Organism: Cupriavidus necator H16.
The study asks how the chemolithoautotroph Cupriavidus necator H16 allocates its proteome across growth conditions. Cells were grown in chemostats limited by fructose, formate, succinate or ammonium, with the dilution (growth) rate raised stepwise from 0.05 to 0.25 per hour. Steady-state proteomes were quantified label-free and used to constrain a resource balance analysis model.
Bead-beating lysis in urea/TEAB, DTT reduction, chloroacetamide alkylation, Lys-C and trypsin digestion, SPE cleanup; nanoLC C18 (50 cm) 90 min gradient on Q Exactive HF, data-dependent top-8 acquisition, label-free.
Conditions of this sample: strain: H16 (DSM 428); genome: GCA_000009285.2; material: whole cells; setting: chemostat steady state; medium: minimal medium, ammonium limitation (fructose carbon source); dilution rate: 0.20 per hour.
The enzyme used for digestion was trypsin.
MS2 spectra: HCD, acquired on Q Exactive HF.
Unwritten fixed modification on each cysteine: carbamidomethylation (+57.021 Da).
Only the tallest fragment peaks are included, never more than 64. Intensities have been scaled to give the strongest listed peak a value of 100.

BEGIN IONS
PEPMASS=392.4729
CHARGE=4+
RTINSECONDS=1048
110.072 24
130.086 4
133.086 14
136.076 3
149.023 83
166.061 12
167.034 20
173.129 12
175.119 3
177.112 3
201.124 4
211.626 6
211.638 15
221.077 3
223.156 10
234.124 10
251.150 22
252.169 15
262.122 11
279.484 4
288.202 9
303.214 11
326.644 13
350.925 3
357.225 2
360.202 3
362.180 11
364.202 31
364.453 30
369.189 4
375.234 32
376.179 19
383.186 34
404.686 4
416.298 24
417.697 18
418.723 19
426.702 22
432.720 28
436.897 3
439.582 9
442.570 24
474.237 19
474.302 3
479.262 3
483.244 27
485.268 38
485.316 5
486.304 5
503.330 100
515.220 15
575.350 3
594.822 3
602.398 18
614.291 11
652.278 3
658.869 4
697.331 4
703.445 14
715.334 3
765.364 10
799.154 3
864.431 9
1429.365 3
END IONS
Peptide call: LHNRDEVTVSLRK
ID confidence: secure, 99%
Could also be: -
Modified residues: none | Formula: C66H115N23O21 | Precursor error: -0.8 ppm | Intensity explained: 56% | Protein's organism: Cupriavidus necator | Observed mass: 1565.862 Da | Order not fixed by the main ion series: N3-E6, R12-K13
Assignments:
  303.214 y2
  416.298 y3
  503.330 y4
  252.169 y4++
  602.398 y5
  703.445 y6
  658.869 y11++
  439.582 y11+++
  485.268 y12+++
  364.202 y12++++
  251.150 b2
  765.364 b6
  383.186 b6++
  864.431 b7
  432.720 b7++
  483.244 b8++
  130.086 y1-NH3
  485.316 y4-H2O
  486.304 y4-NH3
  474.237 b8-H2O++
  223.156 a2
  173.129 internal VT-CO
  201.124 internal VT
  357.225 internal SLR
  515.220 internal NRDE
  110.072 immonium H
  364.453 y12++++ isotope